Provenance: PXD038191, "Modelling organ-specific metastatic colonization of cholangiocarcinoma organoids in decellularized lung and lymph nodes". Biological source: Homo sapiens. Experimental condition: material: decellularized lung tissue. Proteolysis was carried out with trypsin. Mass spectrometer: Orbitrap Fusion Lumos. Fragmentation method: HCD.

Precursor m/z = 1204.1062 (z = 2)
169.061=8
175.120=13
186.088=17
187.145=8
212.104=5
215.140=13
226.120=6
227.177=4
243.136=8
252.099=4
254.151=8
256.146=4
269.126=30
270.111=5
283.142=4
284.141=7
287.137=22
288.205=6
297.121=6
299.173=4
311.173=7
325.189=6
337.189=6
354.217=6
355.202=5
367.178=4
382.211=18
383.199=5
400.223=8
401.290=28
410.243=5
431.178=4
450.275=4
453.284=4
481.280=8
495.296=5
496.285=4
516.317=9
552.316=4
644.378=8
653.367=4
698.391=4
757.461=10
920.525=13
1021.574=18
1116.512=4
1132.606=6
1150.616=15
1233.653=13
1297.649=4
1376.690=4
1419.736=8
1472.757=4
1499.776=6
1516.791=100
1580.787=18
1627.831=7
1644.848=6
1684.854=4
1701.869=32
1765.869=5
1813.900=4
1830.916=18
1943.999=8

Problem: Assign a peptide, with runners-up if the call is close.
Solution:
1. GQTLLEGQPWM(ox)ETYLQDILR | secure, 99%

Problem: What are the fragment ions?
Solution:
  169.06 b(2)-NH3
  175.12 y(1)
  186.09 b(2)
  187.15 int TL-CO
  215.14 int TL
  226.12 int QP
  227.18 int LL
  243.14 int LE
  256.15 int PW-CO
  269.13 b(3)-H2O
  270.11 b(3)-NH3
  283.14 int GQP
  284.14 int PW
  287.14 b(3)
  288.21 y(2)
  382.21 b(4)-H2O
  383.20 b(4)-NH3
  400.22 b(4)
  401.29 y(3)
  431.18 int PWM(ox)
  495.30 b(5)-H2O
  496.29 b(5)-NH3
  516.32 y(4)
  644.38 y(5)
  757.46 y(6)
  920.53 y(7)
  1021.57 y(8)
  1132.61 y(9)-H2O
  1150.62 y(9)
  1233.65 y(10)-CH4SO
  1297.65 y(10)
  1419.74 y(11)-CH4SO
  1516.79 y(12)-CH4SO
  1580.79 y(12)
  1644.85 y(13)-CH4SO
  1701.87 y(14)-CH4SO
  1765.87 y(14)
  1830.92 y(15)-CH4SO
  1944.00 y(16)-CH4SO

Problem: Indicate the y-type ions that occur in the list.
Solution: y1, y2, y3, y4, y5, y6, y7, y8, y9, y10, y12 and y14.